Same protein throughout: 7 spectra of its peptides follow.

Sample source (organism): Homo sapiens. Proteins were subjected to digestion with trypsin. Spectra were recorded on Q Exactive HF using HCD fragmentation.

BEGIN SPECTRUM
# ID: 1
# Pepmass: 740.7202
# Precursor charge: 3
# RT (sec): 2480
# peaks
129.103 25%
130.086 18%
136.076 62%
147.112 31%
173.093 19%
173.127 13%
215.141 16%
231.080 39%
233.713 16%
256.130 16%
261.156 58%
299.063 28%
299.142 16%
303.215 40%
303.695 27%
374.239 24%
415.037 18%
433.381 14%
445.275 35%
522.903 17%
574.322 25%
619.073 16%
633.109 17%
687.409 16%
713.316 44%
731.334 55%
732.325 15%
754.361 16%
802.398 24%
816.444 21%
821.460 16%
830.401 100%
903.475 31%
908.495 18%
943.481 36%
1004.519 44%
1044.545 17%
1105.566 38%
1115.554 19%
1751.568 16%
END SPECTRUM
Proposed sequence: RETEGGTVLTATTSELEAINK - 0.99
Ions assigned: 830.401: b8, 261.156: y2, 731.334: b7, 1004.519: y9, 713.316: b7-H2O, 1105.566: y10, 943.481: b9, 445.275: y4, 147.112: y1, 903.475: y8, 574.322: y5, 129.103: y1-H2O, 802.398: a8, 374.239: y3, 816.444: y7, 173.093: int(TA), 1115.554: b11, 130.086: y1-NH3, 1044.545: b10, 687.409: y6

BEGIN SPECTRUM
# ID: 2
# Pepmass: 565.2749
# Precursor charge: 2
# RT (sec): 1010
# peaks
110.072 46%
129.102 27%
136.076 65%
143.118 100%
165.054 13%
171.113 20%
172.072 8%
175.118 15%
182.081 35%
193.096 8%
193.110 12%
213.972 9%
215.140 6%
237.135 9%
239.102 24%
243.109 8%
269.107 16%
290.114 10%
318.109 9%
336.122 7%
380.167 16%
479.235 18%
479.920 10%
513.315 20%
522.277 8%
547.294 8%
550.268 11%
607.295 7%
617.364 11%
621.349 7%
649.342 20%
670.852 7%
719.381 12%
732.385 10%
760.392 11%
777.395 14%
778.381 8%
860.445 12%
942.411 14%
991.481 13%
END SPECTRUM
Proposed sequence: GINQHVQNGY - 0.99
Ions assigned: 143.118: a2, 136.076: imm. Y, 110.072: imm. H, 182.081: y1, 239.102: y2, 649.342: b6, 171.113: b2, 479.235: int(NQHV), 380.167: int(NQH), 942.411: y8-NH3, 777.395: b7, 550.268: b5, 237.135: int(HV), 243.109: int(NQ), 522.277: a5, 172.072: int(NG), 621.349: a6, 336.122: y3-NH3

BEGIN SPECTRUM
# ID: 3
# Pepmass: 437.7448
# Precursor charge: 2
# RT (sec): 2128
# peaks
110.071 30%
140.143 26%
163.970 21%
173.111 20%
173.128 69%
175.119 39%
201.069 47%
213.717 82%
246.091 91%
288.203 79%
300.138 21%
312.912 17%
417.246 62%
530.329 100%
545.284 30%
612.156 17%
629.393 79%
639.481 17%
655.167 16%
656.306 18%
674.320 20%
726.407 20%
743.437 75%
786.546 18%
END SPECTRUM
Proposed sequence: MNVLELR - 0.99
Ions assigned: 530.329: y4, 246.091: b2, 629.393: y5, 288.203: y2, 743.437: y6, 417.246: y3, 175.119: y1, 726.407: y6-NH3

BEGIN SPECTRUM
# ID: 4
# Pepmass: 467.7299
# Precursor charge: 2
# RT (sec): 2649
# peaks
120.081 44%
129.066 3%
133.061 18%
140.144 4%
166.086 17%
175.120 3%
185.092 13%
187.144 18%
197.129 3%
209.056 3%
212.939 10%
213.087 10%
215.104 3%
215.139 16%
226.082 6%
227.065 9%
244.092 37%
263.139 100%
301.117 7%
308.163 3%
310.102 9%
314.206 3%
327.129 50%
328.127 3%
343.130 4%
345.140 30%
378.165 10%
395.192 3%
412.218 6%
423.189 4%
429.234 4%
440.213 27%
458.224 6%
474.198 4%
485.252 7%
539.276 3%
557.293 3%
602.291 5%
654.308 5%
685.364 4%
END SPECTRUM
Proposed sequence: DQTIVDPF - 0.99
Ions assigned: 263.139: y2, 327.129: b3-H2O, 120.081: imm. F, 244.092: b2, 345.140: b3, 440.213: b4-H2O, 187.144: int(TI-CO), 166.086: y1, 215.139: int(TI), 185.092: int(DP-CO), 213.087: int(DP), 378.165: y3, 227.065: b2-NH3, 458.224: b4, 226.082: b2-H2O, 654.308: b6-H2O, 429.234: int(TIVD), 197.129: int(TI-H2O), 215.104: int(VD), 314.206: int(TIV), 557.293: b5

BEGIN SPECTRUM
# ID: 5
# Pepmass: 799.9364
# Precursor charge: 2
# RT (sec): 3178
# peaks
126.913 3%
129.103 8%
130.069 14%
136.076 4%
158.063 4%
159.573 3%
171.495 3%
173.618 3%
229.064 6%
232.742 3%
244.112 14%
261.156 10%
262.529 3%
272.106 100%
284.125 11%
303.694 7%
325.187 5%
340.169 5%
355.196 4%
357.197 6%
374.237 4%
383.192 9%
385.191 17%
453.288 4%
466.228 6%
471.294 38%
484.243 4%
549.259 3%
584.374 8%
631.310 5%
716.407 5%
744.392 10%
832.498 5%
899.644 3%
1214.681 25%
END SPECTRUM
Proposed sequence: [Delta:H(2)C(2)]-MNLPGEVTFLPLNK - 0.85
Ions assigned: 272.106: b2, 471.294: y4, 1214.681: y11, 385.191: b3, 130.069: a1, 244.112: a2, 284.125: int(PGE), 261.156: y2, 383.192: int(PGEV), 584.374: y5, 129.103: y1-H2O, 357.197: a3, 631.310: int(PGEVTF), 325.187: int(NLP), 832.498: y7, 484.243: int(PGEVT), 374.237: y3, 158.063: b1

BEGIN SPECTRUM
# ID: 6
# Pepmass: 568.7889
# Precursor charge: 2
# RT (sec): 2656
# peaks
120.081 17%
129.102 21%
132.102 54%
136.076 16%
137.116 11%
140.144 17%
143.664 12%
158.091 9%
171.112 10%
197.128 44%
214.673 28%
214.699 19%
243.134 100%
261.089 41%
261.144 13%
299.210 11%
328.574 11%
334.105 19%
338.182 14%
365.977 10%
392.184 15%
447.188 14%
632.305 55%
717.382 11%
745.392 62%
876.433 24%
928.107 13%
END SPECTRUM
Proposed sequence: KAVSDMIMEL - 0.99
Ions assigned: 243.134: y2-H2O, 745.392: b7, 632.305: b6, 132.102: y1, 261.089: int(ME), 876.433: b8, 334.105: int(SDM), 392.184: y3, 447.188: int(SDMI), 261.144: y2, 299.210: b3, 171.112: int(AV)

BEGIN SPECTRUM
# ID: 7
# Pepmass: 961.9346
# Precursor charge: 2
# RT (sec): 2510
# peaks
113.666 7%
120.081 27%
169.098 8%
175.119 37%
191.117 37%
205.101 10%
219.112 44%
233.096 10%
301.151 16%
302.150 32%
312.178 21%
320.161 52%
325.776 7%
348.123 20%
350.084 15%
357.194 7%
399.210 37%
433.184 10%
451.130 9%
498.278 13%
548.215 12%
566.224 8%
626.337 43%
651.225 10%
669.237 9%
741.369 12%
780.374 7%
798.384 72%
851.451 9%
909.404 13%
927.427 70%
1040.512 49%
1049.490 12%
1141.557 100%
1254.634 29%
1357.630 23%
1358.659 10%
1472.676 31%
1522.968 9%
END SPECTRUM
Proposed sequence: AFTMDCITLEGDQVSHR - 0.90
Ions assigned: 1141.557: y10, 798.384: y7, 927.427: y8, 320.161: b3, 1040.512: y9, 219.112: b2, 626.337: y5, 399.210: y3, 191.117: a2, 175.119: y1, 302.150: b3-H2O, 1472.676: y13, 1254.634: y11, 120.081: imm. F, 312.178: y2, 348.123: int(TMD), 350.084: int(MDC), 498.278: y4, 741.369: y6, 548.215: b5-H2O, 233.096: int(TM), 651.225: b6-H2O, 205.101: int(TM-CO), 451.130: int(TMDC), 669.237: b6, 566.224: b5, 780.374: y7-H2O

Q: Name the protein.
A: Structural maintenance of chromosomes protein 3 (SMC3, Q9UQE7).

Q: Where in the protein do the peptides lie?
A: DQTIVDPF (16-23), GINQHVQNGY (523-532), MNLPGEVTFLPLNK (579-592), AFTMDCITLEGDQVSHR (645-661), RETEGGTVLTATTSELEAINK (851-871), MNVLELR (1018-1024), KAVSDMIMEL (1155-1164).

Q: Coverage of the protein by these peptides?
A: 7% coverage, from 87 of 1217 residues.